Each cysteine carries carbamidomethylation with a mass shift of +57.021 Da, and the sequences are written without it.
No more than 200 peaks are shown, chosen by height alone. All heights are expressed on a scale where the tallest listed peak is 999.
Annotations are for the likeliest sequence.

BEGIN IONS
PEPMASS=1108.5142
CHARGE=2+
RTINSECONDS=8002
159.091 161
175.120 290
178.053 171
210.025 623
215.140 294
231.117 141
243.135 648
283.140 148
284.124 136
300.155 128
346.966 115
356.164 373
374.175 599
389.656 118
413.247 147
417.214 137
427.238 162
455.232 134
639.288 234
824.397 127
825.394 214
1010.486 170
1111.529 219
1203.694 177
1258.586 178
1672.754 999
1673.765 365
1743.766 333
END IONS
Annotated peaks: 639.288 (y5) | 825.394 (y7 +SV) | 1010.486 (y9 +GQ) | 1111.529 (y10 +T) | 1258.586 (y11 +F) | 1672.754 (y15) | 1743.766 (y16 +A) | 243.135 (b2 +EL) | 374.175 (b3 +M) | 356.164 (b3-H2O) | 455.232 (b4-H2O) | 215.140 (a2) | 231.117 (internal-MV) | 284.124 (internal-PEG) | 1673.765 (y15 M+1)
Best match: ELMVAPEGMFTGQSVFCGQK
Estimated confidence: 90%
Also possible: none
Mods: only the fixed ones; Molecular formula: C96H150N24O30S3; Monoisotopic mass: 2215.0112 Da; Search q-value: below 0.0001; From protein: 60S ribosomal protein L2, putative (LtaPh_3240721, A0A640KW35); Taxon: Leishmania tarentolae; Order not shown by the fragments: E1-L2, P6-M9, G12-Q13, S14-V15, F16-K20

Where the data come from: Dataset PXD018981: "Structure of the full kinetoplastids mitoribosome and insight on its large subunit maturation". Species in the dataset: Leishmania tarentolae and Trypanosoma cruzi cruzi. Digestion of the proteins employed trypsin. What were the spectra measured on? Q Exactive.